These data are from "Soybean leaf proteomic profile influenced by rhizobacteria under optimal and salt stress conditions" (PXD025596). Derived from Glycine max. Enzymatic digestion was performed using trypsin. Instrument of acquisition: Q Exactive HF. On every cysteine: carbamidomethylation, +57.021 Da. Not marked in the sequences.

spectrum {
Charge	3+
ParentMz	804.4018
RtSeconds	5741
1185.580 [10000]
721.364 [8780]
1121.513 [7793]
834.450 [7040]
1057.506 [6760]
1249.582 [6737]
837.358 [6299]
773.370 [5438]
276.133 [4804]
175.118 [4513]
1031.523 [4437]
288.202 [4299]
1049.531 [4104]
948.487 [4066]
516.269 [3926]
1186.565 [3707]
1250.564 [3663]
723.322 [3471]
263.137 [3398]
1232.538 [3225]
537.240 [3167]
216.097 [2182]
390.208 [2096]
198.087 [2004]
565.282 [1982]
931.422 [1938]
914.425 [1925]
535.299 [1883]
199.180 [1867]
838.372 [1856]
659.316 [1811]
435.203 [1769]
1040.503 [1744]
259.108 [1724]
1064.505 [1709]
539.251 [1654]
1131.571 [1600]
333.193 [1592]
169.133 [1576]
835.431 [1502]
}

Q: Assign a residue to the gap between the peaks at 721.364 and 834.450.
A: Peak-to-peak difference 113.086; matches leucine or isoleucine (L/I), residue mass 113.084.

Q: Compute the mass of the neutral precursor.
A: The expression (m/z − 1.00728) × 3 evaluates to 2410.184 Da.

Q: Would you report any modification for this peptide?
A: Yes, as follows: oxidation on M18.

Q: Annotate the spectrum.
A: 175.12 = y1 | 390.21 = y3 | 537.24 = y4 | 723.32 = y5 | 837.36 = y6 | 1064.51 = y8 | 1121.51 = y9 | 1249.58 = y10 | 535.30 = b5 | 721.36 = b7 | 834.45 = b8 | 948.49 = b9 | 1049.53 = b10 | 773.37 = y6-CH4SO | 1232.54 = y10-NH3 | 1031.52 = b10-H2O | 516.27 = b10-H2O^2 | 199.18 = a2 | 198.09 = int. NT-H2O | 216.10 = int. NT

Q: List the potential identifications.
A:
1) LLGHNGEINTIQGNLNWM[+15.9949]QSR (confidence 0.99)